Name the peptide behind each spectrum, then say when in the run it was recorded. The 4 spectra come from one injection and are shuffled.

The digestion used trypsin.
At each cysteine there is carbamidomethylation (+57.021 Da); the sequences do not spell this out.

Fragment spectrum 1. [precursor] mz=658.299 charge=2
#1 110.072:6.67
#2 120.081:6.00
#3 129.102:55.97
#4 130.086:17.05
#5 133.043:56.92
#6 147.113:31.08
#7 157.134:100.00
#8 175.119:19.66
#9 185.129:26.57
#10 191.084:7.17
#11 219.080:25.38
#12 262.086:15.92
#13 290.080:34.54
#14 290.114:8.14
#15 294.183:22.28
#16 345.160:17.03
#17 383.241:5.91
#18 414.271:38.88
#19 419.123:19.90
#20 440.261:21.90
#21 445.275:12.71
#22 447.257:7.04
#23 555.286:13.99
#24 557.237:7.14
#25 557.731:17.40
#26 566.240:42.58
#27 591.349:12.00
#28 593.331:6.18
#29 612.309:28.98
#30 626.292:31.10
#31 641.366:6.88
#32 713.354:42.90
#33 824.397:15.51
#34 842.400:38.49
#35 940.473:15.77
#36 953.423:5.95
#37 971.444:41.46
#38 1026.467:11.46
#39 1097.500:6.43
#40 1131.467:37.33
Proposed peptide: AICEETGN[Deamidated]GHVK
Match probability: 0.99
Assignments: 110.072 immonium H; 129.102 y1-H2O; 130.086 y1-NH3; 133.043 immonium C(cam); 147.113 y1; 157.134 a2; 185.129 b2; 262.086 CE-CO internal; 290.080 CE internal; 345.160 b3; 383.241 y3; 419.123 CEE internal; 440.261 y4; 555.286 y5; 557.237 y10-H2O^2; 557.731 y10-NH3^2; 566.240 y10^2; 612.309 y6; 713.354 y7; 824.397 y8-H2O; 842.400 y8; 953.423 y9-H2O; 971.444 y9; 1131.467 y10
Eluted at 15.2 min

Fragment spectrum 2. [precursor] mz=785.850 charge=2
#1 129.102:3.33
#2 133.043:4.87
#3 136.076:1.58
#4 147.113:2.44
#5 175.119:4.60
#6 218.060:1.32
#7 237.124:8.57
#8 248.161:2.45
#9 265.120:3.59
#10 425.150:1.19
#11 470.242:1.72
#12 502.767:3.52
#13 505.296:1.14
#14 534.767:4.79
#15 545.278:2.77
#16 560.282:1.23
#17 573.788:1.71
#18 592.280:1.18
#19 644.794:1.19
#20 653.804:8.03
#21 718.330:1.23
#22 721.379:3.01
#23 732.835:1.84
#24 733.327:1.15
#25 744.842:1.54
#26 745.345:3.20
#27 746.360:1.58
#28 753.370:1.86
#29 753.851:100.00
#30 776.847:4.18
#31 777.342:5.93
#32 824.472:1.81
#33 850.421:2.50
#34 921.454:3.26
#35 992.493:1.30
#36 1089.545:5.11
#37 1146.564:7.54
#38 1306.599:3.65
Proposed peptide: TYCGPAAESEKETK
Match probability: 0.90
Assignments: 129.102 y1-H2O; 133.043 immonium C(cam); 136.076 immonium Y; 147.113 y1; 237.124 a2; 248.161 y2; 265.120 b2; 425.150 b3; 505.296 y4; 545.278 y10^2; 573.788 y11^2; 644.794 y12-H2O^2; 653.804 y12^2; 721.379 y6; 776.847 p-H2O^2; 777.342 p-NH3^2; 850.421 y7; 921.454 y8; 992.493 y9; 1089.545 y10; 1146.564 y11; 1306.599 y12
Eluted at 21.7 min

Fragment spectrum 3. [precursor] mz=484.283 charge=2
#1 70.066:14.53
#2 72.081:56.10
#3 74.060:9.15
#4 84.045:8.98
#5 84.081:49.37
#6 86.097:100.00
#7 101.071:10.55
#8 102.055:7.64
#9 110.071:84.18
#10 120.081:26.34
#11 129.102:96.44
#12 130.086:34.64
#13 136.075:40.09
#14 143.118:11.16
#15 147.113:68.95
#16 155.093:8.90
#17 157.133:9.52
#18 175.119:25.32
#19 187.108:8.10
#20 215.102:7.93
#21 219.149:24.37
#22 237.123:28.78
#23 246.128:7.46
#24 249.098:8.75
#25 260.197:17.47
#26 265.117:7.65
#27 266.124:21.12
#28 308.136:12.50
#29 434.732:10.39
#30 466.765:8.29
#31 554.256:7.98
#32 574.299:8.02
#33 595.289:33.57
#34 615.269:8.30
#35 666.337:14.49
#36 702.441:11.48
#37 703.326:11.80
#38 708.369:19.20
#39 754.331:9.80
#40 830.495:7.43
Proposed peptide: HQTVEIIK
Match probability: 0.99
Assignments: 72.081 immonium V; 74.060 immonium T; 84.045 immonium E-H2O; 84.081 immonium K-NH3; 86.097 immonium L/I; 101.071 immonium Q; 102.055 immonium E; 110.071 immonium H; 129.102 y1-H2O; 130.086 y1-NH3; 147.113 y1; 249.098 b2-NH3; 260.197 y2; 266.124 b2; 595.289 b5; 702.441 y6; 708.369 b6; 830.495 y7
Eluted at 19.9 min

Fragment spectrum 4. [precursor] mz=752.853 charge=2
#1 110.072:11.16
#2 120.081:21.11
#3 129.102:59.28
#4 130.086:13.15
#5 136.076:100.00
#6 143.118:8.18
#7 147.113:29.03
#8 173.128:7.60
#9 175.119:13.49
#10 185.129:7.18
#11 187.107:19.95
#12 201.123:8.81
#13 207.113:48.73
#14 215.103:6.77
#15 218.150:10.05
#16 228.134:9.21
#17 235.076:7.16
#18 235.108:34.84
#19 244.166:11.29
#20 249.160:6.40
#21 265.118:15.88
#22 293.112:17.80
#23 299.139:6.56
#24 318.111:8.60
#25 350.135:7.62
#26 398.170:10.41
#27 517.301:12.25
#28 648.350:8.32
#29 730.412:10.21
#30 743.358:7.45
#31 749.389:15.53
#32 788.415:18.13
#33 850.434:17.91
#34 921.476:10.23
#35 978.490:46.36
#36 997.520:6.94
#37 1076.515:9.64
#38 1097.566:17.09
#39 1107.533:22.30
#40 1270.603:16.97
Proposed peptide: AYYEGATTMADIAK
Match probability: 0.98
Assignments: 129.102 y1-H2O; 130.086 y1-NH3; 136.076 immonium Y; 147.113 y1; 185.129 IA internal; 201.123 y2-NH3; 207.113 a2; 218.150 y2; 235.108 b2; 265.118 YE-CO internal; 293.112 YE internal; 318.111 MAD internal; 350.135 YEG internal; 398.170 b3; 517.301 y5; 648.350 y6; 749.389 y7; 850.434 y8; 921.476 y9; 978.490 y10; 1107.533 y11; 1270.603 y12
Eluted at 38.0 min